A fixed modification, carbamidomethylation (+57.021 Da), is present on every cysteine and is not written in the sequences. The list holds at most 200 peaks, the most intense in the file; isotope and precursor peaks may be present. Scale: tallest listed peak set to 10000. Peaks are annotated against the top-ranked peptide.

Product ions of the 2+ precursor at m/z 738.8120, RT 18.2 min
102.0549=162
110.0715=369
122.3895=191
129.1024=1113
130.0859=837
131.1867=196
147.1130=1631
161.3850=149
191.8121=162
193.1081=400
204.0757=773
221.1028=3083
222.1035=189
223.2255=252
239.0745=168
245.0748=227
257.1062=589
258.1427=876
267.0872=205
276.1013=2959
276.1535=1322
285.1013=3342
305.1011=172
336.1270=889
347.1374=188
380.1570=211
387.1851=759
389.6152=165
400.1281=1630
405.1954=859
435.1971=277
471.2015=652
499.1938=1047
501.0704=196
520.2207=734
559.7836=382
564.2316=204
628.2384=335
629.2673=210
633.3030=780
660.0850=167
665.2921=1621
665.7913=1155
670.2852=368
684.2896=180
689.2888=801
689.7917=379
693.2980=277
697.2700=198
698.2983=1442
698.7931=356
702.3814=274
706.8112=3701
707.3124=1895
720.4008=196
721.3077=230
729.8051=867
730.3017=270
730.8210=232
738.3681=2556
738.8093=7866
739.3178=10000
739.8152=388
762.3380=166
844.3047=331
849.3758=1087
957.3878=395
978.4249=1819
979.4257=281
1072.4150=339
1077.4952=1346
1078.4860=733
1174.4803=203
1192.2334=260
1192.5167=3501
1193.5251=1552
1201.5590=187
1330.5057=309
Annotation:
- 147.11: y1 +K
- 276.15: y2 +E
- 405.20: y3 +E
- 520.22: y4 +D
- 633.30: y5 +L
- 762.34: y6 +E
- 849.38: y7 +S
- 978.42: y8 +E
- 1077.50: y9 +V
- 1192.52: y10 +D
- 665.29: y11 2+ +H
- 285.10: b2 +M[Oxidation]H
- 400.13: b3 +D
- 499.19: b4 +V
- 628.24: b5 +E
- 844.30: b7 +SE
- 957.39: b8 +L
- 1072.42: b9 +D
- 1330.51: b11 +EE
- 129.10: y1-H2O
- 130.09: y1-NH3
- 258.14: y2-H2O
- 387.19: y3-H2O
- 1174.48: y10-H2O
- 221.10: b2-CH4SO
- 267.09: b2-H2O
- 336.13: b3-CH4SO
- 435.20: b4-CH4SO
- 697.27: b6-H2O
- 257.11: a2
- 471.20: a4
- 706.81: prec-CH4SO 2+
- 729.81: prec-H2O 2+
- 738.81: prec 2+
- 245.07: internal DE
- 102.05: immonium E
- 110.07: immonium H
- 222.10: b2-CH4SO M+1
- 665.79: y11 2+ M+1
- 707.31: prec-CH4SO 2+ M+1
- 730.30: prec-H2O 2+ M+1
- 739.32: prec 2+ M+1
- 739.82: prec 2+ M+2
- 979.43: y8 M+1
- 1193.53: y10 M+1
Best match: M[Oxidation]HDVESELDEEK (high)
Modified residues: oxidation on M1
Bond coverage: 11 of 11
From protein: Paramyosin (PSYICH_LOCUS13448, A0A9P0GES1)
Organism: Psylliodes chrysocephalus

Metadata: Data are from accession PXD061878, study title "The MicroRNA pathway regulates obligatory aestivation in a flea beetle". The sample was prepared from Psylliodes chrysocephalus. Experimental condition: material: whole body, adult females (pool of 4). The proteins underwent trypsin digestion. Acquisition: HCD on Q Exactive.